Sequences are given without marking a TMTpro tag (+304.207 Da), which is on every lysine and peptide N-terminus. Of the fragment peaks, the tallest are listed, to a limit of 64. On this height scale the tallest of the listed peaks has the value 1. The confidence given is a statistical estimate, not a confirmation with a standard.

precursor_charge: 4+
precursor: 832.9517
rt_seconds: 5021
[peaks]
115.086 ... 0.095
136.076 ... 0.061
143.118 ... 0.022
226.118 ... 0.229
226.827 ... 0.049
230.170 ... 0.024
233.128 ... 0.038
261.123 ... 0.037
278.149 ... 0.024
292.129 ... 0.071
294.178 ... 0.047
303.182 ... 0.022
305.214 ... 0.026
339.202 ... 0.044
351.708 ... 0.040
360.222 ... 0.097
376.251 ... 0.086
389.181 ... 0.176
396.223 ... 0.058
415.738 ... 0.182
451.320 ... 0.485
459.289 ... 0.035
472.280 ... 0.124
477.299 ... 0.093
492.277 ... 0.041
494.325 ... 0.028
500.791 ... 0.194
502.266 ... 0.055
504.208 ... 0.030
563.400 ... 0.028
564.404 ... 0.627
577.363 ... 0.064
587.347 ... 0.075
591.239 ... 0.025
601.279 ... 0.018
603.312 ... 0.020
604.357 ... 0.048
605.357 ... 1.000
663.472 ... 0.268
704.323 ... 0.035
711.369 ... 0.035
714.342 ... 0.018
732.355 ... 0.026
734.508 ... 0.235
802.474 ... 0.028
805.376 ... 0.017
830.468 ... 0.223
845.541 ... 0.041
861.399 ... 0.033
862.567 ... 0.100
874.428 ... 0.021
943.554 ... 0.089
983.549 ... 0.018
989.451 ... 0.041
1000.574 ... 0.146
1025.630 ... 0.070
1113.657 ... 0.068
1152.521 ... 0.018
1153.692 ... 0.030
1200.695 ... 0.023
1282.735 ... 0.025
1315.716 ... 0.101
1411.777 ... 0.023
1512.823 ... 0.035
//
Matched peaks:
* 136.076 = Y immonium
* 226.118 = internal QP
* 233.128 = internal PY-CO
* 261.123 = internal PY
* 292.129 = internal YQ
* 305.214 = cleaved tag
* 339.202 = internal PQL
* 376.251 = b1
* 389.181 = internal PYQ
* 396.223 = internal PQLG
* 451.320 = y1
* 459.289 = b2-H2O
* 477.299 = b2
* 502.266 = internal PYQL
* 504.208 = internal DPYQ
* 564.404 = y2
* 577.363 = a3
* 587.347 = b3-H2O
* 603.312 = internal PYQLT
* 605.357 = b3
* 663.472 = y3
* 732.355 = internal PYQLTE
* 734.508 = y4
* 802.474 = a5
* 830.468 = b5
* 845.541 = y5-NH3
* 862.567 = y5
* 943.554 = b6
* 983.549 = b7-NH3
* 1000.574 = b7
* 1025.630 = y6
* 1113.657 = b8
* 1153.692 = y7
* 1200.695 = b9
* 1282.735 = y8
* 1315.716 = b10
* 1411.777 = y9
* 1512.823 = y10
Leading candidate: ATQPQLGISDPYQLTEEQYQAVLK
Chance of being right: 0.99
PTMs: only the fixed ones; Molecular formula: C137[13C]14H240N32[15N]4O47; Precursor mass error: -2.1 ppm; Explained intensity: 79%; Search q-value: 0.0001; Order taken from the database: P4-Q5, P11-L14

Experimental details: The sample was digested using trypsin. Data acquired on Orbitrap Fusion Lumos.